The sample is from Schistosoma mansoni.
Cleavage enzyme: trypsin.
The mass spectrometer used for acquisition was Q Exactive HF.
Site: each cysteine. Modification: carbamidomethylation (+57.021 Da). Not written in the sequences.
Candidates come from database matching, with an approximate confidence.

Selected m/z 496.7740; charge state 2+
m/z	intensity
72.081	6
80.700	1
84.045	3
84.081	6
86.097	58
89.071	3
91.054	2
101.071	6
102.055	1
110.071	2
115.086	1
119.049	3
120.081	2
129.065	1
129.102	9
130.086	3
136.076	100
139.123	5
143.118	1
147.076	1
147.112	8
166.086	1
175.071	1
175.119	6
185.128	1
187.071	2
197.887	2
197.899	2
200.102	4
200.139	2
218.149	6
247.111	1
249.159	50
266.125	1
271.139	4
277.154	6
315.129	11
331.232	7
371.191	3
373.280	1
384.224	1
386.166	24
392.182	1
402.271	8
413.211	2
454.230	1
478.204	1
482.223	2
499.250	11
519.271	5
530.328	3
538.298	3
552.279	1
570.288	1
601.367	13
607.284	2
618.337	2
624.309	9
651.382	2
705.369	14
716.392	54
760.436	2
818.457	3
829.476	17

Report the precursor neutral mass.
By the relation M = (m/z − 1.00728) × 2, M is 991.533 Da.

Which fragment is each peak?
y(1) at 147.112; y(2) at 218.149; y(3) at 331.232; y(4) at 402.271; y(5) at 530.328; y(6) at 601.367; y(7) at 716.392; y(8) at 829.476; b(2) at 277.154; b(3) at 392.182; y(1)-H2O at 129.102; y(1)-NH3 at 130.086; y(2)-H2O at 200.139; a(2) at 249.159; internal AL at 185.128; internal DA at 187.071; internal AQ at 200.102; internal AQA at 271.139; internal DAQ at 315.129; internal AQAL at 384.224; internal DAQA at 386.166; imm(Q-NH3) at 84.045; imm(K-NH3) at 84.081; imm(L/I) at 86.097; imm(Q) at 101.071; imm(Y) at 136.076

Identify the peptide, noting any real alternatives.
YLDAQALAK
Estimated probability: 99%